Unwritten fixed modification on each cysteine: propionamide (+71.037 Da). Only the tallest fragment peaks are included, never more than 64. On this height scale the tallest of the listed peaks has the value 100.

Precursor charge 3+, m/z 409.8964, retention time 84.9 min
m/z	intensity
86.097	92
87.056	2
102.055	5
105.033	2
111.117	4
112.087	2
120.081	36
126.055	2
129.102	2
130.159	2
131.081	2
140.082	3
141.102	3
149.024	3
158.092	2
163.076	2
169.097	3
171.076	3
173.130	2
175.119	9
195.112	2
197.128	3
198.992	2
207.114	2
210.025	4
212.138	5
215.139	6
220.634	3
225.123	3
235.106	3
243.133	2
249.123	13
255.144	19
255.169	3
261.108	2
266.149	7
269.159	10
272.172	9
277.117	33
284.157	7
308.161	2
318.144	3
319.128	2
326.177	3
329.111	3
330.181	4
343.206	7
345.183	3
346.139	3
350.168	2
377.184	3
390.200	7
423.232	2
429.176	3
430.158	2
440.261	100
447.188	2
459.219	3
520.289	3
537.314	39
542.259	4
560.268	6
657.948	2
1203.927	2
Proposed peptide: FELTSIPPAPR
Assignment confidence: firm, 99%
Mods: none
Cleavages seen: 7 of 10
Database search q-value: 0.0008
Order taken from the database: F1-E2, T4-I6
Peak assignments: 175.119 = y1, 272.172 = y2, 343.206 = y3, 440.261 = y4, 220.634 = y4++, 537.314 = y5, 269.159 = y5++, 277.117 = b2, 390.200 = b3, 158.092 = y1-NH3, 255.144 = y2-NH3, 423.232 = y4-NH3, 520.289 = y5-NH3, 560.268 = b5-H2O, 249.123 = a2, 141.102 = internal PA-CO, 169.097 = internal PA, 195.112 = internal PP, 197.128 = internal LT-H2O, 215.139 = internal LT, 225.123 = internal EL-H2O, 243.133 = internal EL, 266.149 = internal PPA, 86.097 = L/I immonium, 102.055 = E immonium, 112.087 = R-NH3 immonium, 120.081 = F immonium

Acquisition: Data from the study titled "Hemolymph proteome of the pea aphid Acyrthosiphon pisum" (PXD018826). The origin of the sample is Acyrthosiphon pisum. Experimental condition: strain: LL01; material: hemolymph; extract: hemolymph supernatant, 2D gel spot, trypsin digest; fraction: 2D gel spot 7. Protein digestion was performed with trypsin. The measurements were made on Q Exactive.